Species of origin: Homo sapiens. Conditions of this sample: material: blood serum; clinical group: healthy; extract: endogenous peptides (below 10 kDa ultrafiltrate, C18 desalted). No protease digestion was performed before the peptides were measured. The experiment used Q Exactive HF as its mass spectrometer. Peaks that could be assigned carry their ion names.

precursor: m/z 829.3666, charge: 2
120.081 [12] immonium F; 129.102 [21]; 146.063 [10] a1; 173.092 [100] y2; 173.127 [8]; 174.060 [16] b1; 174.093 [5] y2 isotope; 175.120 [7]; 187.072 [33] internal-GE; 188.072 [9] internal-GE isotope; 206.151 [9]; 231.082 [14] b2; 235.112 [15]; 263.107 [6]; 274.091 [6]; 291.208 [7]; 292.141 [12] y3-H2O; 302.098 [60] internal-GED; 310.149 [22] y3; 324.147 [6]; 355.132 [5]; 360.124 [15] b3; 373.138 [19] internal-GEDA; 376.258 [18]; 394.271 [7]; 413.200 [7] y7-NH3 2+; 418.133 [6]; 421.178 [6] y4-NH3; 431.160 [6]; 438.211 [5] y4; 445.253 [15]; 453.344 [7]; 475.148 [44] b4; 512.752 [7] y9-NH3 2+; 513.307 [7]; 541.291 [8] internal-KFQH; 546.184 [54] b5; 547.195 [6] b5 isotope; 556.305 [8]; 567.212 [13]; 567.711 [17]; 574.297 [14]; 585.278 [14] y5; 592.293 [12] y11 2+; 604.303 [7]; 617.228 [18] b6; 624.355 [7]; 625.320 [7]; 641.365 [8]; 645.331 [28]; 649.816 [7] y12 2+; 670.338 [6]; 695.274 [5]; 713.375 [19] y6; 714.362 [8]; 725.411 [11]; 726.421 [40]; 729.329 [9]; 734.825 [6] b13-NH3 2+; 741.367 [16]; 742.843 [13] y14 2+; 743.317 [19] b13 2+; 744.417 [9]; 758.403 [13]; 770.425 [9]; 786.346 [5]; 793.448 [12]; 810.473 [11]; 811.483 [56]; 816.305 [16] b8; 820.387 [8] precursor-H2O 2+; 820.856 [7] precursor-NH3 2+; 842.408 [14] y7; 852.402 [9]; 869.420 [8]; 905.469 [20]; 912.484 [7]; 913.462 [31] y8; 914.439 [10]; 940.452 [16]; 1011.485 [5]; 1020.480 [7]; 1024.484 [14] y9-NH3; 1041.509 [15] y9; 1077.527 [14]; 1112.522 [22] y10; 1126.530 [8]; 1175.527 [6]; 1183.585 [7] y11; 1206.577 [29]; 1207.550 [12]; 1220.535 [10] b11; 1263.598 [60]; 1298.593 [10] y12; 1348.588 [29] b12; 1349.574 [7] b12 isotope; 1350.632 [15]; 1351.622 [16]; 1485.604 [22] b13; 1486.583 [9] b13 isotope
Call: [Acetyl]-MGEDAAQAEKFQHPG (confident)
Error: -0.9 ppm
Matched intensity: 53%
Bonds covered: 13 of 14
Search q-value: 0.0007
Neutral mass: 1656.719 Da
Order not shown by the fragments: P14-G15